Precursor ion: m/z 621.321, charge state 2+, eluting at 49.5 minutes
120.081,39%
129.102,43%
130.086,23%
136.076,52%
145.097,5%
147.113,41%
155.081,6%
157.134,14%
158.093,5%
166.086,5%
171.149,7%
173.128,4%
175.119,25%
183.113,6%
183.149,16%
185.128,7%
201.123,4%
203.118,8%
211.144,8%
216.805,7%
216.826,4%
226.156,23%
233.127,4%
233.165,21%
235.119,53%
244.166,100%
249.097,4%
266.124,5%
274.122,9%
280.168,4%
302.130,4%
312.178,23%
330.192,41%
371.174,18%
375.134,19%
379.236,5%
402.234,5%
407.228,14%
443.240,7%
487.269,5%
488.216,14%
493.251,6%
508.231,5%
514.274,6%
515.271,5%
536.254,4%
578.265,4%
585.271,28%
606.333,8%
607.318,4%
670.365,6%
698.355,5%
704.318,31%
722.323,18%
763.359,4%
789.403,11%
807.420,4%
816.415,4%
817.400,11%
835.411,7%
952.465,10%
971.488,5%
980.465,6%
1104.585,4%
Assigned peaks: 129.102 = y1-H2O+ | 130.086 = y1-NH3+ | 136.076 = imm(Y) | 147.113 = y1+ | 183.149 = internal-PL-CO | 211.144 = internal-PL | 226.156 = y2-H2O+ | 235.119 = b2+ | 244.166 = y2+ | 274.122 = internal-LC[Carbamidomethyl] | 330.192 = b3-H2O+ | 371.174 = internal-PLC[Carbamidomethyl] | 375.134 = internal-C[Carbamidomethyl]VD | 407.228 = y3+ | 488.216 = internal-LC[Carbamidomethyl]VD | 508.231 = b4+ | 585.271 = internal-PLC[Carbamidomethyl]VD | 698.355 = internal-PLC[Carbamidomethyl]VDI | 704.318 = b6-H2O+ | 722.323 = b6+ | 807.420 = a7+ | 817.400 = b7-H2O+ | 835.411 = b7+ | 980.465 = b8-H2O+ | 1104.585 = y9+
Candidates:
- HPLC[Carbamidomethyl]VDIYPK - confident
Modifications: carbamidomethylation on C4
Formula: C57H88N14O15S
Theoretical neutral mass: 1240.6274 Da
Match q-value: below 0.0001
Observed mass: 1240.627 Da
Residues whose order the peaks leave open: L3-C4, V5-D6

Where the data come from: Species listed for the study: Candida albicans and Proteus mirabilis HI4320. Pellets were bead-beaten in SDS lysis buffer; supernatants were concentrated on C4 SPE. Proteins were reduced, alkylated, acetone-precipitated and digested with trypsin/LysC. Nano-LC on a 50 cm C18 column, positive ESI, Q Exactive HF data-dependent Top15 HCD, label-free. Sample conditions: strain: HI4320; medium: KBM cell culture medium; treatment: none (unconditioned medium); time: 5 h. The digestion used trypsin. Measurements were performed with Q Exactive HF as the instrument.